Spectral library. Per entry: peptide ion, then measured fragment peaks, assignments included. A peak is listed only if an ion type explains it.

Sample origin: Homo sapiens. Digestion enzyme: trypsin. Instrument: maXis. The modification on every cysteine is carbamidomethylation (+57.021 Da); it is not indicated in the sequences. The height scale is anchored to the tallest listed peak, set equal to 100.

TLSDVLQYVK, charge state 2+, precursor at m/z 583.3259
<pre>
520.275/6 (y(4)-NH3)
537.298/9 (y(4))
650.386/11 (y(5))
749.458/10 (y(6))
864.484/18 (y(7))
951.513/100 (y(8))
1064.595/4 (y(9))
</pre>
Confidence: 99%